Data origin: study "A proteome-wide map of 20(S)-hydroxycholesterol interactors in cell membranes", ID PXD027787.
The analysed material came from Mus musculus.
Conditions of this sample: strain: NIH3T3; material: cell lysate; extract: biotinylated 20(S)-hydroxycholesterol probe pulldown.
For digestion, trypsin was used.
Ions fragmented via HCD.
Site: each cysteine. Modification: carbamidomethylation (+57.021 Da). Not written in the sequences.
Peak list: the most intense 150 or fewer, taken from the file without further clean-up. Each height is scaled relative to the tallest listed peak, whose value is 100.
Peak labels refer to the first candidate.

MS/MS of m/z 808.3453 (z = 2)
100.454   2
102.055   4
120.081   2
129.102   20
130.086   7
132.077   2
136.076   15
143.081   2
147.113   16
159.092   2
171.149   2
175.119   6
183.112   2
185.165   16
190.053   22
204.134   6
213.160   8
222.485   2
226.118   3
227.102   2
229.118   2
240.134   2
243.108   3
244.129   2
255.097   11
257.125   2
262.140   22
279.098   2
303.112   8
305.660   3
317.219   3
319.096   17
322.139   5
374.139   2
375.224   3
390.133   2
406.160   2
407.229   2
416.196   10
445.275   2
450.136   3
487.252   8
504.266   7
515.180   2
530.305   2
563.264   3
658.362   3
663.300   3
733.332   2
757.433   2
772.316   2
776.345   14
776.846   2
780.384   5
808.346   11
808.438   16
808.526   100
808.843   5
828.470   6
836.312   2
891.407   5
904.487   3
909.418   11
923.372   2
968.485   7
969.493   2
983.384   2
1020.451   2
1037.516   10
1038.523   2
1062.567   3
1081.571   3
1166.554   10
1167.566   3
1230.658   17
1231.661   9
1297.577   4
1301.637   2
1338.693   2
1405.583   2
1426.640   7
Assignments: 147.11 (y1 +K); 262.14 (y2 +D); 375.22 (y3 +I); 504.27 (y4 +E); 780.38 (y6 +FE); 909.42 (y7 +E); 1037.52 (y8 +K); 1166.55 (y9 +E); 1426.64 (y11 +EM); 190.05 (b1 +(+42.01)-M(+15.99)); 319.10 (b2 +E); 450.14 (b3 +M); 836.31 (b6 +EKE); 983.38 (b7 +F); 129.10 (y1-H2O); 130.09 (y1-NH3); 244.13 (y2-H2O); 891.41 (y7-H2O); 255.10 (b2-CH4SO); 515.18 (b4-CH4SO); 772.32 (b6-CH4SO); 1405.58 (b11-CH4SO); 776.35 (precursor-CH4SO++); 808.35 (precursor++); 390.13 (int EME); 406.16 (int EFE); 102.06 (immonium E); 120.08 (immonium F); 776.85 (precursor-CH4SO++ 13C); 808.84 (precursor++ 13C); 1038.52 (y8 13C); 1167.57 (y9 13C)
Possible identities:
- (+42.01)-M(+15.99)EMEKEFEEIDK (confidence 99%)
Mods: acetylation on the N-terminus and oxidation on M1
Explained intensity: 43%
Bonds covered: 11 of 11
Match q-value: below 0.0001
Species: Mus musculus
Precursor neutral mass: 1614.676 Da
Order taken from the database: none